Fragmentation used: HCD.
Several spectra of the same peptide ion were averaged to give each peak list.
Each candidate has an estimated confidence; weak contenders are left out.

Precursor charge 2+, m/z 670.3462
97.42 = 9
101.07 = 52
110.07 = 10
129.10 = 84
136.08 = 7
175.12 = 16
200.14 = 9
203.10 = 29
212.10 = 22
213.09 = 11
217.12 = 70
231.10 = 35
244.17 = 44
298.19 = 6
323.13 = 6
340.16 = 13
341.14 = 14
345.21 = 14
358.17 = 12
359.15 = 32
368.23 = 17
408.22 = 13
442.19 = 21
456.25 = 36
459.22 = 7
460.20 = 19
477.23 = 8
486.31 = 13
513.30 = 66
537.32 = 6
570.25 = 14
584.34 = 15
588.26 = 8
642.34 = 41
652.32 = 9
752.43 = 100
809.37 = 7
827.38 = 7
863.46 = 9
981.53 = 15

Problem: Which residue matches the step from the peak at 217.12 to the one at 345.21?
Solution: The two peaks differ by 128.09; this matches lysine (K), residue mass 128.09.

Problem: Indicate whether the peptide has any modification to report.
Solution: No, none.

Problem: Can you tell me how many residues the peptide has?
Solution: The peptide is 13 residues long.

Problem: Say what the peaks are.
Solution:
mz,ion
217.12,y2+
345.21,y3+
513.30,y5+
584.34,y6+
752.43,y8+
981.53,y10+
231.10,b2+
359.15,b3+
460.20,b4+
588.26,b5+
827.38,b8+
863.46,y9-NH3+
213.09,b2-H2O+
341.14,b3-H2O+
442.19,b4-H2O+
570.25,b5-H2O+
809.37,b8-H2O+
203.10,a2+
200.14,internal AK
340.16,internal QTQ-H2O
358.17,internal QTQ
368.23,internal APAK
408.22,internal PAAPA
101.07,immonium Q

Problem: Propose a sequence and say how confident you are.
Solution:
1) TEQTQPAAPAKPT: very strong, 99%

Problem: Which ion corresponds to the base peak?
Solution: The peak at m/z 752.43 is the ion y8+, which here means the last 8 residues (PAAPAKPT), charge 1+.

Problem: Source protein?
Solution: Protein-export membrane protein SecG (secG, P0AG99), residues 93 to 105.

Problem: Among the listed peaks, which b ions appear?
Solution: b2, b3, b4, b5 and b8.

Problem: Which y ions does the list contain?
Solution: y2, y3, y5, y6, y8 and y10.